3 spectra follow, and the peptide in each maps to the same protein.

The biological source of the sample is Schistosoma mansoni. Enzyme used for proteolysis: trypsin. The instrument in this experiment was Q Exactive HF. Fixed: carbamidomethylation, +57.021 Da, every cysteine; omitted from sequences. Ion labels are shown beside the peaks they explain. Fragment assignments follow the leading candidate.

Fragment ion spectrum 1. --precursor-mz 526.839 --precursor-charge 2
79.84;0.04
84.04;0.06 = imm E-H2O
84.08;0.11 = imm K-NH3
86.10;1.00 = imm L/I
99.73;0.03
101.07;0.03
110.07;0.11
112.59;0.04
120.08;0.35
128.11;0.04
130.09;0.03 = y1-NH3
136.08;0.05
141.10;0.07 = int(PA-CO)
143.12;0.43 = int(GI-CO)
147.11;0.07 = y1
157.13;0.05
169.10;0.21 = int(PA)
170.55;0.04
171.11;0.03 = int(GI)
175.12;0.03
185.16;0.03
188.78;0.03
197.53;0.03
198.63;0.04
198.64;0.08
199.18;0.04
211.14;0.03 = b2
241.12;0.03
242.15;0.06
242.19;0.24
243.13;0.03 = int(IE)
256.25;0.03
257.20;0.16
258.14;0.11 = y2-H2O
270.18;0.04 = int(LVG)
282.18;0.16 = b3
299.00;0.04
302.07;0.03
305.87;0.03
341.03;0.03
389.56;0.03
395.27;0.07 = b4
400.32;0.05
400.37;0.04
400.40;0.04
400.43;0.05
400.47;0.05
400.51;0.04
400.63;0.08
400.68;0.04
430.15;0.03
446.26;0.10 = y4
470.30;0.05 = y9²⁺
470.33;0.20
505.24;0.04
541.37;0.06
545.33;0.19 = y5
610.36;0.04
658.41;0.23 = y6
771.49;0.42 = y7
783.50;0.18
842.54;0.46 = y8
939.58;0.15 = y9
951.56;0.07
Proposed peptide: IPALLVGIEK 0.99

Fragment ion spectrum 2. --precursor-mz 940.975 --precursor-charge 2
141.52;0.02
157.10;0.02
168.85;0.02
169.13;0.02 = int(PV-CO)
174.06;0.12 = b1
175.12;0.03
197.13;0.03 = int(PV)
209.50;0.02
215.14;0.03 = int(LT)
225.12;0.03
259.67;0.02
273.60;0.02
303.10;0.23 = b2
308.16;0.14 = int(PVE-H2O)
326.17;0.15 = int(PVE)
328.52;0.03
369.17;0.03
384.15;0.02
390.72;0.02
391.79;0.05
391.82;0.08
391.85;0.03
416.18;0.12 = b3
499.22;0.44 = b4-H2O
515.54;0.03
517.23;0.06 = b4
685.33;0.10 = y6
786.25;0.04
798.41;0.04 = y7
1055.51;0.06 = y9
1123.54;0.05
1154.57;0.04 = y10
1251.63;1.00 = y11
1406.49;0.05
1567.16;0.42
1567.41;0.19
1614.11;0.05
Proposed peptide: (ac)-MELTIPVEQIGSEHQK 0.99

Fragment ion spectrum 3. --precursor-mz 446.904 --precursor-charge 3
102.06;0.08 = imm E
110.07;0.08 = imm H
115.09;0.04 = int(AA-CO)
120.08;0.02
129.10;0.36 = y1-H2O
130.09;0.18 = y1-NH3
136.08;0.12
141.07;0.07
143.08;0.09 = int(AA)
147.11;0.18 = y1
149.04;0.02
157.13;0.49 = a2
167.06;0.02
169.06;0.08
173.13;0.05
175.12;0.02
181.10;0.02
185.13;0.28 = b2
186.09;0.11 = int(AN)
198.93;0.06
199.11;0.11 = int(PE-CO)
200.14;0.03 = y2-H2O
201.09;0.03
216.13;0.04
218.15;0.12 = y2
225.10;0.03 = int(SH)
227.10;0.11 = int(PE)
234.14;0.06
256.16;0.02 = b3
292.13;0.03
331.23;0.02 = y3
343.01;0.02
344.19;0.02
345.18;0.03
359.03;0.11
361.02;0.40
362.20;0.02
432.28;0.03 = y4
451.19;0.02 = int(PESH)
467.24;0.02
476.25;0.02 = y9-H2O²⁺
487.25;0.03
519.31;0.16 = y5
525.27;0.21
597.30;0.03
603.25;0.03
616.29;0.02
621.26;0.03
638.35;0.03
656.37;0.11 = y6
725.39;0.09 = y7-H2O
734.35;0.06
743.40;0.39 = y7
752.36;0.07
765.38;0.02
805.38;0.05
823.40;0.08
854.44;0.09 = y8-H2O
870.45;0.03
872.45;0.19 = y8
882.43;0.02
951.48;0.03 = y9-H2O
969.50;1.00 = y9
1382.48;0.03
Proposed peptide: LAANPESHSTLAK 0.99
Probable second peptide in the scan: SKAEAESLYQSK, 3+, precursor 447.56. Ions: 216.13 = b2; 234.14 = y2; 362.20 = y3; 487.25 = b5; 525.27 = y4; 616.29 = b6; 638.35 = y5

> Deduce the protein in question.
Agenet-like domain-containing protein (A0A3Q0KGB7).

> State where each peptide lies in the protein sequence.
MELTIPVEQIGSEHQK (1-16), IPALLVGIEK (17-26), LAANPESHSTLAK (237-249).

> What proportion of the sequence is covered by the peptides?
5% of the protein: 39 of 799 residues.